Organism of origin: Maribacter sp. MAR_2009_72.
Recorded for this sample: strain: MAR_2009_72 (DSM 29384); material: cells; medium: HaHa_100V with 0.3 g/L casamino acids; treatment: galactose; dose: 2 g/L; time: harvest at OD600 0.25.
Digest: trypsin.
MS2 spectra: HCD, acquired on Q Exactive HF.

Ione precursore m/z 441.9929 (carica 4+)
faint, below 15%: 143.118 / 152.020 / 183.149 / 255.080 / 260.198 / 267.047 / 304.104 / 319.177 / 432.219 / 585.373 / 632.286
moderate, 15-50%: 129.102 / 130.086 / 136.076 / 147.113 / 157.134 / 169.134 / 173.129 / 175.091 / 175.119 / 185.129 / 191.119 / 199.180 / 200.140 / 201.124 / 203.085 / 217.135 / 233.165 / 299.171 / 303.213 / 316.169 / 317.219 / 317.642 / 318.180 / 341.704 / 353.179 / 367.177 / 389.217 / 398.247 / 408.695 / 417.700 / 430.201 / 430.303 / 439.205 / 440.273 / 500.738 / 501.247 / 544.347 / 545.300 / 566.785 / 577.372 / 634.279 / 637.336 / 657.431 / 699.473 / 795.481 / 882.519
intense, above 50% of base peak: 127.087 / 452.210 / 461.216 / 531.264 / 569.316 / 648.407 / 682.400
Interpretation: HMVHEVTSPVAFLGIK - very strong, 99%
PTMs: none; Elemental formula: C81H129N21O21S; Calculated monoisotopic mass: 1763.9393 Da; Precursor error: +1.8 ppm; Backbone bonds with an ion: 10 of 15; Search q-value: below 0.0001; Protein: 3-isopropylmalate dehydratase large subunit (leuC, A0A1H4R443); Precursor neutral mass: 1763.942 Da; Residues whose order the peaks leave open: H1-E5, P9-V10
Interpreted peaks: b8-H2O++ (452.210); y6 (648.407); b8++ (461.216); y1-H2O (129.102); b7-H2O++ (408.695); b5++ (317.642); y1 (147.113); y3 (317.219); y5 (577.372); b6++ (367.177); y4 (430.303); y1-NH3 (130.086); int. VAF (318.180); b9-H2O++ (500.738); b7++ (417.700); int. AFLG (389.217); b5 (634.279); y2 (260.198)